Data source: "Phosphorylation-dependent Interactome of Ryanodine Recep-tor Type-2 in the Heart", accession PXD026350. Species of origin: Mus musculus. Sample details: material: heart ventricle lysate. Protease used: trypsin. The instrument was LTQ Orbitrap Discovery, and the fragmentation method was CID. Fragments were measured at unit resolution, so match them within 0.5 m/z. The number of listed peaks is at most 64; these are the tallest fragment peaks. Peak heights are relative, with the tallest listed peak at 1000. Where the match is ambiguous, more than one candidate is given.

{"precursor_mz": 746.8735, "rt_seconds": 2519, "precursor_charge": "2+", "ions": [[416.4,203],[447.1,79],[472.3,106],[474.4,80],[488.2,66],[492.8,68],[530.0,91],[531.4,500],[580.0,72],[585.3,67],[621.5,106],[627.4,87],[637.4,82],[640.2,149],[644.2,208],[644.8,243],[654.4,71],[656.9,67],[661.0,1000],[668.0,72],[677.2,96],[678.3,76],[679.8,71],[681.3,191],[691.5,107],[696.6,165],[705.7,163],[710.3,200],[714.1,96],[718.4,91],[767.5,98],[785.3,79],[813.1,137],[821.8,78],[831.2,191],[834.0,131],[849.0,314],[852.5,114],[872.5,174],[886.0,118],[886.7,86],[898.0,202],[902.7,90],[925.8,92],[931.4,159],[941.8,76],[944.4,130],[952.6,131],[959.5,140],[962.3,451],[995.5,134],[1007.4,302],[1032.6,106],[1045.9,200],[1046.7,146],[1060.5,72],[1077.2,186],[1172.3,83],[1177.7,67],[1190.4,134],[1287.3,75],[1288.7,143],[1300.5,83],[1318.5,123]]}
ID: GM[+15.9949]ELSSEVLDIQR - very high, 99%
Modified residues: oxidation on M2 | Theoretical neutral mass: 1491.7239 Da | Mass error: +5.7 ppm | Protein match: Nebulette (Nebl, Q0II04) | Protein's organism: Mus musculus | Measured neutral mass: 1491.732 Da | Residues the ladder does not order: E3-L4, E7-V8
Assigned peaks:
416.4  y3
531.4  y4
644.2  y5
872.5  y7
959.5  y8
1288.7  y11
718.4  y12^2
447.1  b4
962.3  b9
1190.4  b11
1318.5  b12
944.4  b9-H2O
1060.5  b10-NH3
1300.5  b12-H2O